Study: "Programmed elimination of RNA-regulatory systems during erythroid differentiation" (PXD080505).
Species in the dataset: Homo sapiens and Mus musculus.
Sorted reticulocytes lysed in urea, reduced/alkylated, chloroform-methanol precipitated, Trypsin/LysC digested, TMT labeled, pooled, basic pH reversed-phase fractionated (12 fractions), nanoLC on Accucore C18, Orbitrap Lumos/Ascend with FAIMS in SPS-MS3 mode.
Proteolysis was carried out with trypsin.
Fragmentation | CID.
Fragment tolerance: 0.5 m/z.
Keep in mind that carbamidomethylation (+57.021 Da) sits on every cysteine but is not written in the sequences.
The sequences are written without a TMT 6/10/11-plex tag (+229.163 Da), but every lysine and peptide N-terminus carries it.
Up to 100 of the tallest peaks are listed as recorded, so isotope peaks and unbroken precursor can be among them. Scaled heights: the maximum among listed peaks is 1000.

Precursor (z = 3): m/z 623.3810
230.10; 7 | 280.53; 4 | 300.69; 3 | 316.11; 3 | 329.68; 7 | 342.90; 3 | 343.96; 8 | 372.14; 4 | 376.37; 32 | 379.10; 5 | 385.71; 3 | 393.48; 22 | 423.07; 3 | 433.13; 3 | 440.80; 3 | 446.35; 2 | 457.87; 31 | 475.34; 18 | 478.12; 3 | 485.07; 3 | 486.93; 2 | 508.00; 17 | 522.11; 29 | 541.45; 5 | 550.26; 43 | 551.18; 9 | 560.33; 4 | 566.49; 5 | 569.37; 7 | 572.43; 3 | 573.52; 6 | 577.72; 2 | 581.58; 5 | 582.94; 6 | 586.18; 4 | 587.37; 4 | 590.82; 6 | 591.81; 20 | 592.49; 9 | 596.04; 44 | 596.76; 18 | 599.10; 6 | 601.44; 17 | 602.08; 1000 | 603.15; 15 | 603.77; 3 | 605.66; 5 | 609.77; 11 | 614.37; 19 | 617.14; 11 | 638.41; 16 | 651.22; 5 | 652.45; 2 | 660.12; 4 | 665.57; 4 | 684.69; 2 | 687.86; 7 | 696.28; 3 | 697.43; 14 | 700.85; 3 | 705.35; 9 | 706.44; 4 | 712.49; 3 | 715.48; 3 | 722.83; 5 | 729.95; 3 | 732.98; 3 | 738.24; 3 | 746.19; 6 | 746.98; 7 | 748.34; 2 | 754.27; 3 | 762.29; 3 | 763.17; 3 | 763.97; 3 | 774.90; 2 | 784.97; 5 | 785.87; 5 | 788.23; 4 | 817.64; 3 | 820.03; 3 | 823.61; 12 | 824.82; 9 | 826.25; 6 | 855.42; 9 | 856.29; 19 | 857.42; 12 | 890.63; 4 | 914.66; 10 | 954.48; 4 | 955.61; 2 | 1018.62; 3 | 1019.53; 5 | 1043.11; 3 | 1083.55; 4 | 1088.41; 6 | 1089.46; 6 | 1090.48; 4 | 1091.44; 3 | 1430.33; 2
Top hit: KVVEQGM(ox)FVK
Probability correct: 90%
Calculated mass: 1867.1210 Da
Error: +0.1 ppm
Explained intensity: 10%
Bonds covered: 6 of 9
Observed mass: 1867.121 Da
Ions assigned:
| m/z | ion |
|---|---|
| 376.37 | y1 |
| 393.48 | b3^2 |
| 457.87 | b4^2 |
| 522.11 | b5^2 |
| 550.26 | b6^2 |
| 591.81 | y8^2 |